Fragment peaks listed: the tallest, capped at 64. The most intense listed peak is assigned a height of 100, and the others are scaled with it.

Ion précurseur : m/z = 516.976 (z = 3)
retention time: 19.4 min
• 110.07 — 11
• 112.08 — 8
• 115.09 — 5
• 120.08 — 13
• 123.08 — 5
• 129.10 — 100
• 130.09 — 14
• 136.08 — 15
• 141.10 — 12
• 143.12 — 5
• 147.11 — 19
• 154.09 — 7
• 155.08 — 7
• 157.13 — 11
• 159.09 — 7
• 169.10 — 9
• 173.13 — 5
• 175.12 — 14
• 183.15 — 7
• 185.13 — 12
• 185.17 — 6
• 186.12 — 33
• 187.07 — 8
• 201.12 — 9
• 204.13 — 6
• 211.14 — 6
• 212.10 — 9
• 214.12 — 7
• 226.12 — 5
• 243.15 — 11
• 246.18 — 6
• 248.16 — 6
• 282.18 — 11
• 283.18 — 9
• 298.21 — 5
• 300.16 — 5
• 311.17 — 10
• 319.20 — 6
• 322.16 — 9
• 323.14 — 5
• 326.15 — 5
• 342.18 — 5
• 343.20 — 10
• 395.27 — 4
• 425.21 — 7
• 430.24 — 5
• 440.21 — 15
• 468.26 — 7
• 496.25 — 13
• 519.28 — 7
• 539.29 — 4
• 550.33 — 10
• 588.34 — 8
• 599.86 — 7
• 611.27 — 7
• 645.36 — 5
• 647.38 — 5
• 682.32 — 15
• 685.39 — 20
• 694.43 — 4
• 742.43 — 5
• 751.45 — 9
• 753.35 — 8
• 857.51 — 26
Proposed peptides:
- [+57.0215]-IGNKPIAIPGGVEVK: 35%
Observed mass: 1547.906 Da
Peaks accounted for: 129.10 [y1-H2O]; 130.09 [y1-NH3]; 143.12 [a1]; 147.11 [y1]; 246.18 [y2]; 342.18 [b3]; 343.20 [y7 2+]; 588.34 [y6]; 685.39 [y7]; 751.45 [b7]

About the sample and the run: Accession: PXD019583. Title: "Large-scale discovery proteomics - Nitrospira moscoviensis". The sample material stems from Nitrospira moscoviensis. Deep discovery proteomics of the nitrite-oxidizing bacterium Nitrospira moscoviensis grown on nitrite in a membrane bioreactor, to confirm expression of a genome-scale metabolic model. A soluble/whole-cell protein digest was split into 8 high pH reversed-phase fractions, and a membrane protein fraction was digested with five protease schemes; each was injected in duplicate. Sample conditions: strain: M-1; genome: NZ_CP011801.1; material: cells; medium: NOB mineral salts medium with nitrite; setting: membrane bioreactor, steady state; extract: membrane protein fraction (DDM solubilised). enzyme=trypsin. Acquisition was done on Q Exactive.